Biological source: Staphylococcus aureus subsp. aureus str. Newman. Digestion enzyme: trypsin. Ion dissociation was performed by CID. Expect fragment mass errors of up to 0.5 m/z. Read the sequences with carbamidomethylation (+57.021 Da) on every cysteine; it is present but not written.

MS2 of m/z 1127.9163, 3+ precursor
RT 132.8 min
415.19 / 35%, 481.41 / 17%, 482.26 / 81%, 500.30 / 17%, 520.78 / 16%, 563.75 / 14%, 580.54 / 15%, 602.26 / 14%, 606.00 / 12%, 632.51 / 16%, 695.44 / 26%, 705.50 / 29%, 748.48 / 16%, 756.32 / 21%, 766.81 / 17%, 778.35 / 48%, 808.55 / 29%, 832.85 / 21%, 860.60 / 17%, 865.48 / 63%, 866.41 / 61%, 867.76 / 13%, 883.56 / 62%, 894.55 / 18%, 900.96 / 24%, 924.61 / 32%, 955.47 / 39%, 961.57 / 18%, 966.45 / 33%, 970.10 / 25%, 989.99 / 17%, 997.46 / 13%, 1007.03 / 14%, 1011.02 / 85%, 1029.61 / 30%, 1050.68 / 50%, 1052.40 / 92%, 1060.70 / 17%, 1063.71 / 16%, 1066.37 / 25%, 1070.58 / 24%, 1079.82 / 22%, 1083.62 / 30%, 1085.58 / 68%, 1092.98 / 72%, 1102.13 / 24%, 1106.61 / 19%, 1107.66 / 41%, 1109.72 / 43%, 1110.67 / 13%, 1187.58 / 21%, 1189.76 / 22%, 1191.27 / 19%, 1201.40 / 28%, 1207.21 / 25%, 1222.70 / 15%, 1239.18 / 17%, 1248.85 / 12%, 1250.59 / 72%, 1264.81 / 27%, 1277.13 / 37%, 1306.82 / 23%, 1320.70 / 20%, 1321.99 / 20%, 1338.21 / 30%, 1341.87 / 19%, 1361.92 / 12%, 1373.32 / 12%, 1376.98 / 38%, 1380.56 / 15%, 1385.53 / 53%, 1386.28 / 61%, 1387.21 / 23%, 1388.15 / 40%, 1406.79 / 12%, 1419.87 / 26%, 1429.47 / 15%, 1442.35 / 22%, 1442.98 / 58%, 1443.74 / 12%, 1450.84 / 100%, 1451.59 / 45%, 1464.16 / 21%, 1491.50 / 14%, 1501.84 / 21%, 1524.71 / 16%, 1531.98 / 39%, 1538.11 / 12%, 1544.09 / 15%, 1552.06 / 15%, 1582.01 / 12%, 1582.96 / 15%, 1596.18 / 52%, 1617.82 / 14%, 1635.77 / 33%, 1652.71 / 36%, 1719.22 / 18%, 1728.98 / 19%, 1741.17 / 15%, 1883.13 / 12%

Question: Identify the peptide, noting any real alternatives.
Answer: ANSNLLNGVTVDYYGAPTPVQQLASINVPEAR(+10)
Estimated probability: 0.99

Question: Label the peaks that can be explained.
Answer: b28 2+ = 1450.84 | y19 2+ = 1011.02 | y4 = 482.26 | y23 2+ = 1250.59 | y20 2+ = 1092.98 | y16 2+ = 865.48 | b9 = 883.56 | y26 2+ = 1385.53 | y14 = 1531.98 | b16 = 1652.71 | y9 = 966.45 | b11 = 1083.62 | y7 = 808.55 | y6 = 695.44 | y17 2+ = 900.96 | y11-H2O = 1189.76 | b5 = 500.30 | b14 = 1524.71

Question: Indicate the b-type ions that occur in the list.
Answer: b5, b9, b11, b14, b16 and b28.

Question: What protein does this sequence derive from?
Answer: Ribosome-recycling factor (frr, A6QGF9), residues 31 to 62.

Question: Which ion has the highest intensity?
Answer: mz=1450.84; ion=b28 2+; description=the first 28 residues (ANSNLLNGVTVDYYGAPTPVQQLASINV), charge 2+